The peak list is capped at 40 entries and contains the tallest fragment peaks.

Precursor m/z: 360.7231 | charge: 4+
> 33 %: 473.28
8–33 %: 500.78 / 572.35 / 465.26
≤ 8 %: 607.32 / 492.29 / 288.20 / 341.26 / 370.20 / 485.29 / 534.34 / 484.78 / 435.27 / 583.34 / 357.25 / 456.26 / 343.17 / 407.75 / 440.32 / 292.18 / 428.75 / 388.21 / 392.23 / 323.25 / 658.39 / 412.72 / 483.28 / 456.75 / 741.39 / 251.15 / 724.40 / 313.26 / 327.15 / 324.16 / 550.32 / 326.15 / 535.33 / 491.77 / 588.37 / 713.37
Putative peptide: KVLVAN(+0.98)RGEIAIR
Assignment confidence: 0.99
Modifications: deamidation on N6; Molecular formula: C63H114N20O18; Monoisotopic mass: 1438.8620 Da; Intensity explained: 28%; Bonds covered: 7 of 12; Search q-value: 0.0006; Stretches of unproven order: K1-L3, G8-E9, I10-A11, I12-R13
What each peak is: 500.78 y9(2+), 465.26 y8(2+), 288.20 y2, 341.26 b3, 484.78 b9(2+), 456.26 y8-H2O(2+), 343.17 int(AN(+0.98)R), 407.75 y7(2+), 440.32 b4, 323.25 b3-H2O, 658.39 y6, 456.75 y8-NH3(2+), 313.26 a3, 550.32 y10(2+), 491.77 y9-H2O(2+)

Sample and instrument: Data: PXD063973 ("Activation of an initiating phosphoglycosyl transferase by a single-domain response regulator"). The sample comes from Myxococcus xanthus DK 1622. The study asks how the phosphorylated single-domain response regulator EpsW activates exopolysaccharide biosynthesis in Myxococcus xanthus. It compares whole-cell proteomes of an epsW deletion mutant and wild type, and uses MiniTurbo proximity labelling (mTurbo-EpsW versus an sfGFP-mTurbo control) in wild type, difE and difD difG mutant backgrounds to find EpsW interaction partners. Conditions of this sample: strain: DK1622 background; material: cells. For digestion, trypsin was used. Recorded with HCD fragmentation (instrument: Orbitrap Exploris 480).